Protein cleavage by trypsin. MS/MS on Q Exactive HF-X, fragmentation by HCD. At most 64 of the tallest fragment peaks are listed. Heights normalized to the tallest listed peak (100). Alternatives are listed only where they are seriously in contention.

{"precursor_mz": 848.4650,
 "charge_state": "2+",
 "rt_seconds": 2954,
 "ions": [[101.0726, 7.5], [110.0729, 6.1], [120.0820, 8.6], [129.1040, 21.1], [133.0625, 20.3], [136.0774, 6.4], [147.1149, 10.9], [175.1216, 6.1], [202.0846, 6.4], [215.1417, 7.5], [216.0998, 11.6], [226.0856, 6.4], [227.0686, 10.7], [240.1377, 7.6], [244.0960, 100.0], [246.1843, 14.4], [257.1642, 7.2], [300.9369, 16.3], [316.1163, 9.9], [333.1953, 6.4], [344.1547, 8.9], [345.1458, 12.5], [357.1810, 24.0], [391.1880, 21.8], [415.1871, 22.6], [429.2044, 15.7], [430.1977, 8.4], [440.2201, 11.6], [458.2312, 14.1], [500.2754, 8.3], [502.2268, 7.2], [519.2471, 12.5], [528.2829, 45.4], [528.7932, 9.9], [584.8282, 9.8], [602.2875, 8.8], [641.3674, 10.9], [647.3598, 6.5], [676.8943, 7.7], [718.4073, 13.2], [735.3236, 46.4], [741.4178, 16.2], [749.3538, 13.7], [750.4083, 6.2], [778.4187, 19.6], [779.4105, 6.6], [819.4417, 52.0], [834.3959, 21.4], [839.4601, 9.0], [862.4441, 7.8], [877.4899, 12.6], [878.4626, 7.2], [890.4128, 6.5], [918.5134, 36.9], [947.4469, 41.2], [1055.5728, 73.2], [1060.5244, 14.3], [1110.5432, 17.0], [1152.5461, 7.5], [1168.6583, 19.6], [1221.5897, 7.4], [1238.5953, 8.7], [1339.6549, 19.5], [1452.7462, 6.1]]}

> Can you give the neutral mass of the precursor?
Applying (m/z − 1.00728) × 2 yields 1694.915 Da.

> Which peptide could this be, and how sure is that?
{"VDEALIHVTASALSNR": "high, 99%"}

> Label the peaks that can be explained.
y1+ = 175.1216 | y6+ = 647.3598 | y8+ = 819.4417 | y9+ = 918.5134 | y10+ = 1055.5728 | y11+ = 1168.6583 | y11++ = 584.8282 | y13++ = 676.8943 | y14++ = 741.4178 | b4+ = 415.1871 | b7+ = 778.4187 | b8+ = 877.4899 | prec-H2O++ = 839.4601 | internal-DEA = 316.1163 | internal-DEAL = 429.2044 | imm H = 110.0729
Apparently also in the isolation window: DQLTQYLVSEQKED (2+, m/z 848.42): b2+ = 244.0960 | b3+ = 357.1810 | y3+ = 391.1880 | b4+ = 458.2312 | y4+ = 519.2471 | y6+ = 735.3236 | b6+ = 749.3538 | y7+ = 834.3959 | b7+ = 862.4441 | y9+ = 1110.5432 | y11+ = 1339.6549 | y12+ = 1452.7462